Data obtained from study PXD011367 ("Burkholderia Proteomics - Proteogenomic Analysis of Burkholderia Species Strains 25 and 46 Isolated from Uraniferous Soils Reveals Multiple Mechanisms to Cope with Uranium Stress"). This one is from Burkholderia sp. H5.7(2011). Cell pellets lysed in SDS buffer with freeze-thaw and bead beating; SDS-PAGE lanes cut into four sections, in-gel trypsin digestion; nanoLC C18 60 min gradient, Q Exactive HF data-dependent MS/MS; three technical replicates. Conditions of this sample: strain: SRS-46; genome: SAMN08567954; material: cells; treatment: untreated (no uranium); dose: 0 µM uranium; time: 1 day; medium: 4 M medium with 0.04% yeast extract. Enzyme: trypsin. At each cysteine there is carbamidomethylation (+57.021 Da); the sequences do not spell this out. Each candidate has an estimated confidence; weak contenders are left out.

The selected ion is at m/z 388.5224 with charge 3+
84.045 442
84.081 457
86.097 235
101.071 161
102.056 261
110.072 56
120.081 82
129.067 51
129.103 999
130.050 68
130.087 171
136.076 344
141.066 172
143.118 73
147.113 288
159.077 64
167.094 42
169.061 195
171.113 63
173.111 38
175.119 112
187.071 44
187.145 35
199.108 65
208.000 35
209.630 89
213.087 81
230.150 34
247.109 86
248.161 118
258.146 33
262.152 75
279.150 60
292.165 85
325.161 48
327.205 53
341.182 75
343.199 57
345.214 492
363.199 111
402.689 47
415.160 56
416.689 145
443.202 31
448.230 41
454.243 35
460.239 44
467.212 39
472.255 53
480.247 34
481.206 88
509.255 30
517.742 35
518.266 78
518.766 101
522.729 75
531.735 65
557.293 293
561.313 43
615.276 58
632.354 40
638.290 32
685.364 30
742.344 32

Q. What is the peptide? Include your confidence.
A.
#1 EGEYKPDPTK (very high)

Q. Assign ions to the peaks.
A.
- 84.045: immonium E-H2O
- 84.081: immonium K-NH3
- 102.056: a1
- 129.103: y1-H2O
- 130.087: y1-NH3
- 136.076: immonium Y
- 147.113: y1
- 159.077: a2
- 169.061: b2-H2O
- 173.111: y3^2
- 187.071: b2
- 230.150: y2-H2O
- 248.161: y2
- 279.150: y5^2
- 327.205: y3-H2O
- 341.182: KPD internal
- 343.199: y6^2
- 345.214: y3
- 460.239: y4
- 480.247: y8-H2O^2
- 518.266: EYKP internal
- 557.293: y5